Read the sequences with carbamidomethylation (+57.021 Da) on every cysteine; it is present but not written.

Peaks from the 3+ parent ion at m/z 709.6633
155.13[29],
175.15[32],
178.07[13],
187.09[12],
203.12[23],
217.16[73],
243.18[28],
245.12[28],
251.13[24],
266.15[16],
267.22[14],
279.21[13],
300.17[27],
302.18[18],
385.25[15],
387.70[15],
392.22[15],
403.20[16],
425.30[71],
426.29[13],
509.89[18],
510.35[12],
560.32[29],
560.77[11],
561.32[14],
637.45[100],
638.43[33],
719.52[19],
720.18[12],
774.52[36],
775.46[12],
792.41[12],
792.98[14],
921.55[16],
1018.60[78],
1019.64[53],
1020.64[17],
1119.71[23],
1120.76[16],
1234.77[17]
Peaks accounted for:
175.15	y1 +R
425.30	y3 +HL
637.45	y5 +PD
774.52	y6 +H
387.70	y6^2+
921.55	y7 +F
1018.60	y8 +P
509.89	y8^2+
1119.71	y9 +T
560.32	y9^2+
1234.77	y10 +D
792.41	y13^2+ +FMA
243.18	b2 +[+42.0106]-AE
300.17	b3 +G
426.29	y3 isotope
638.43	y5 isotope
775.46	y6 isotope
1019.64	y8 isotope
1120.76	y9 isotope
Peptide: [+42.0106]-AEGPFFMADTPFHPDHLR (confidence 99%)
Precursor mass error: +0.0 ppm
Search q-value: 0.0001
Stretches of unproven order: A1-E2, P4-F5, F6-A8, P14-D15, H16-L17

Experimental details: Digestion protease: trypsin. Fragmentation type: HCD. Fragment m/z values are accurate only to about 0.5.